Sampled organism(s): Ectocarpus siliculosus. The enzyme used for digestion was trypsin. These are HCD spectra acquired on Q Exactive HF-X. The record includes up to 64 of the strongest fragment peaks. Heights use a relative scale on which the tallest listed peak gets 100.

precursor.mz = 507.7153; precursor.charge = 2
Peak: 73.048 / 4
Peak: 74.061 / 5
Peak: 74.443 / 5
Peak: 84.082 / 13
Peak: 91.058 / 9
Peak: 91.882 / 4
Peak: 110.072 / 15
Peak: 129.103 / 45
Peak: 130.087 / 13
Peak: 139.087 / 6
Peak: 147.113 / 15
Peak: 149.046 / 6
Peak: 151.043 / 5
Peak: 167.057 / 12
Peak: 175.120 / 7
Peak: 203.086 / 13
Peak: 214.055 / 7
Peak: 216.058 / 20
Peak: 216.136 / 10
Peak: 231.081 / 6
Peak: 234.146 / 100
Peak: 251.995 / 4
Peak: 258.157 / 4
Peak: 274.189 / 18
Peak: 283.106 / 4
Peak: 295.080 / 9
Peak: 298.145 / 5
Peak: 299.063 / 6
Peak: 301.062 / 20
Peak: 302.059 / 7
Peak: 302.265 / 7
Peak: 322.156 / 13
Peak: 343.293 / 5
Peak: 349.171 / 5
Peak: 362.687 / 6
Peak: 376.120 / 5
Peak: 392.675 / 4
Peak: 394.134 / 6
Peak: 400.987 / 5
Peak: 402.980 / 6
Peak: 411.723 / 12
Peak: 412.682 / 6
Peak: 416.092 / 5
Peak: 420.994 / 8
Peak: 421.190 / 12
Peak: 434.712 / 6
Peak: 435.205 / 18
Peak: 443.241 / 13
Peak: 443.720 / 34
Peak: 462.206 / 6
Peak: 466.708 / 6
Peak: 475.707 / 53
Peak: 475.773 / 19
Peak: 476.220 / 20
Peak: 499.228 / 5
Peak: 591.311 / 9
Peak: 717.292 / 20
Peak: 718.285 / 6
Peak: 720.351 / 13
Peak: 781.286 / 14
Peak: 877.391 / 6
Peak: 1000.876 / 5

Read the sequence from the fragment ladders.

Precursor m/z 507.7153 at 2+ works out to 1013.416 Da neutral mass.

The y ions, taken from the C-terminus, build up from water plus a proton (19.018):
y1 147.113: +128.095 = K
y2 234.146: +87.033 = S
y3 349.171: +115.025 = D
y5 591.311: +242.140 = a gap that could be E + L/I, or K + N
y6 720.351: +129.040 = E
Interval from the last y ion to the full peptide (MH+): 294.07 = a mass that would fit M(+15.99) + M(+15.99)

The b-ion series, read from the N-terminus, with a start of 1.007 (one proton):
b2 295.080: +294.073 = a mass that would fit M(+15.99) + M(+15.99)
b? 781.286: +486.206 = a gap that this step does not resolve
MH+ less water exceeds the last b ion by 215.13, corresponding to a gap that could be K + S

Combined: [294.073]E[242.140]DSK. These steps give only the mass of each gap.

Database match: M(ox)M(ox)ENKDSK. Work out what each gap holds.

Gap 294.073 -> M(ox)M(ox) (294.071)
Gap 242.140 -> NK (242.138)
The peptide's calculated mass is 1013.416 Da.

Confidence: confident, 99%
Labelled peaks: y1 = 147.113 | y2 = 234.146 | y3 = 349.171 | y5 = 591.311 | y6 = 720.351 | b2 = 295.080 | b6 = 781.286 | y1-H2O = 129.103 | y1-NH3 = 130.087 | y2-H2O = 216.136 | b2-CH4SO = 231.081 | b6-CH4SO = 717.292 | K-NH3 immonium = 84.082